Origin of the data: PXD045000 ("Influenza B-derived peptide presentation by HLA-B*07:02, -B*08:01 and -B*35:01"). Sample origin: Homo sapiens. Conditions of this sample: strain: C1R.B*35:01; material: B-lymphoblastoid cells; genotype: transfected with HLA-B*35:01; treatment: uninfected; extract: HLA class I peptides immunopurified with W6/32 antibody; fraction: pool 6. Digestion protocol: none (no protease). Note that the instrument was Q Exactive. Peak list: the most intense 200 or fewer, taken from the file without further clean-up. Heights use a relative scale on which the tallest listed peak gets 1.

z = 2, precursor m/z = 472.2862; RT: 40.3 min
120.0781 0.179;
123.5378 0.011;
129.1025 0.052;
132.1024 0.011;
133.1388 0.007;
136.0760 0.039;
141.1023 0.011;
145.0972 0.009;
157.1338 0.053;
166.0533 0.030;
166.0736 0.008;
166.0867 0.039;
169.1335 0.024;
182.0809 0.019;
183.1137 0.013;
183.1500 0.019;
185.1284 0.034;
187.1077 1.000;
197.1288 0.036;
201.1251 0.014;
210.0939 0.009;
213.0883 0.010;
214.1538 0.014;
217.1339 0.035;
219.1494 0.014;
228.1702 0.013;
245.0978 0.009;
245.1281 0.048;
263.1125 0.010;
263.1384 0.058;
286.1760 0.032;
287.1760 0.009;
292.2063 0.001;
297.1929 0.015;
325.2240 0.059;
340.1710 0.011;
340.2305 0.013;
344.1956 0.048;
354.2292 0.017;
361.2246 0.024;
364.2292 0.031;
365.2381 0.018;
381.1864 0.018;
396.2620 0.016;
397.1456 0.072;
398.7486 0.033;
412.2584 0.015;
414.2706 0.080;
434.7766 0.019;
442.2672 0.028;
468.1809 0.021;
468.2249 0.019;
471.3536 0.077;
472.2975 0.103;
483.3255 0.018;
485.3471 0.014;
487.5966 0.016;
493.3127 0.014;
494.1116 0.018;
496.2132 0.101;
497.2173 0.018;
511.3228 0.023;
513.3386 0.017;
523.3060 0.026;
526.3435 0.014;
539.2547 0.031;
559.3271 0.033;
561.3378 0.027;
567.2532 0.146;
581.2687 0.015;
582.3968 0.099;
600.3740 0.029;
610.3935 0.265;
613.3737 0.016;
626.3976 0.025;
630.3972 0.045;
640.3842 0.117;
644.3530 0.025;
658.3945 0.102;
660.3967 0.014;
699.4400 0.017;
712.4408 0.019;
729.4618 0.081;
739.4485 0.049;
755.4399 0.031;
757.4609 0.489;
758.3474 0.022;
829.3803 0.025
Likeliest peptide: FPVKSVVPA, almost certain
Mods: none
Elemental formula: C46H74N10O11
Calculated monoisotopic mass: 942.5539 Da
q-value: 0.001
Protein's organism: Homo sapiens
Observed mass: 942.558 Da
Residues whose order the peaks leave open: K4-S5, P8-A9
Ion assignments: 120.0781 imm. F, 169.1335 int. PV-CO, 187.1077 y2, 197.1288 int. PV, 217.1339 a2, 228.1702 int. VK, 245.1281 b2, 286.1760 y3, 325.2240 int. PVK, 344.1956 b3, 398.7486 y8^2, 412.2584 int. PVKS, 414.2706 int. VKSV, 511.3228 int. PVKSV, 559.3271 b5, 600.3740 y6, 610.3935 int. PVKSVV, 630.3972 a6, 640.3842 b6-H2O, 658.3945 b6, 699.4400 y7, 729.4618 a7, 739.4485 b7-H2O, 757.4609 b7